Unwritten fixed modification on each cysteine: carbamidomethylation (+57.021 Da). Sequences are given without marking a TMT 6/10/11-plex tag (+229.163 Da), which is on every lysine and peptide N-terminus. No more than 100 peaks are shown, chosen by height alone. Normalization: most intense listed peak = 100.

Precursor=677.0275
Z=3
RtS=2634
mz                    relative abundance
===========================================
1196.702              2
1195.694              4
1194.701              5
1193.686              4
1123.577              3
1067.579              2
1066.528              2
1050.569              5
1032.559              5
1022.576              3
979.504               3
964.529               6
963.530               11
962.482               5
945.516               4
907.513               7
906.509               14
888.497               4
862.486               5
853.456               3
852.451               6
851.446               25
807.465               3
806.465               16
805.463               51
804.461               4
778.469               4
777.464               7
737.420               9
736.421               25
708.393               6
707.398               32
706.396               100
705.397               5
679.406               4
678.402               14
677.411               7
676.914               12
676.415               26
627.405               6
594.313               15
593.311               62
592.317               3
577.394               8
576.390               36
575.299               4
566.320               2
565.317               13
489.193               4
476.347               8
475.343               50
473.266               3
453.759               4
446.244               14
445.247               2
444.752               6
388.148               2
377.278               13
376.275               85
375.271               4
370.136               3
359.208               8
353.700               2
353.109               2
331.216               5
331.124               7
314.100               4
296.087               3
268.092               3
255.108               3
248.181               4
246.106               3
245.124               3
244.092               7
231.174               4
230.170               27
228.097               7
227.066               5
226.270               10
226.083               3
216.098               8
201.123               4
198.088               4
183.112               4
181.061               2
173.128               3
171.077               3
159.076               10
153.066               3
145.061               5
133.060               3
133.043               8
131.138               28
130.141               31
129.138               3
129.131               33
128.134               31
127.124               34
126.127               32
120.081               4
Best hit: ESFLVTGSQDCTVK [confident, 99%]
Elemental formula: C82[13C]8H147N19[15N]2O29S
Precursor error: +0.2 ppm
Explained intensity: 85%
Backbone bonds with an ion: 13 of 13
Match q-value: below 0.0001
Organism: Homo sapiens
Neutral mass: 2028.061 Da
Order not fixed by the main ion series: none
Peak identities: imm. F 120.081, tag reporter 126.127, tag reporter 127.124, tag reporter 128.134, tag reporter 129.131, tag reporter 129.138, tag reporter 130.141, tag reporter 131.138, imm. C(cam) 133.043, internal-GS 145.061, internal-TG 159.076, internal-VT-CO 173.128, internal-VT-H2O 183.112, internal-SQ-H2O 198.088, internal-VT 201.123, internal-SQ 216.098, internal-TGS-H2O 228.097, tag ion 230.170, tag ion M+1 231.174, internal-QD 244.092, internal-TGS 246.106, internal-SQD 331.124, a(1) 331.216, b(1) 359.208, y(1) 376.275, y(1) M+1 377.278, internal-GSQD 388.148, b(2) 446.244, y(2) 475.343, y(2) M+1 476.347, a(3) 565.317, a(3) M+1 566.320, b(3)-H2O 575.299, y(3) 576.390, y(3) M+1 577.394, b(3) 593.311, b(3) M+1 594.313, a(4) 678.402, a(4) M+1 679.406, b(4) 706.396, b(4) M+1 707.398, y(4) 736.421, y(4) M+1 737.420, a(5) 777.464, a(5) M+1 778.469, b(5) 805.463, b(5) M+1 806.465, b(5) M+2 807.465, y(5) 851.446, y(5) M+1 852.451, y(5) M+2 853.456, b(6)-H2O 888.497, b(6) 906.509, b(6) M+1 907.513, b(7)-H2O 945.516, y(6)-NH3 962.482, b(7) 963.530, b(7) M+1 964.529, y(6) 979.504, b(8)-H2O 1032.559, b(8) 1050.569, y(7) 1066.528

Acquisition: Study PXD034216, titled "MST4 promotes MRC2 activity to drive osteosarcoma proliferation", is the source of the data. This sample is of Homo sapiens origin. Cleaved with trypsin. Acquisition: HCD on Orbitrap Fusion.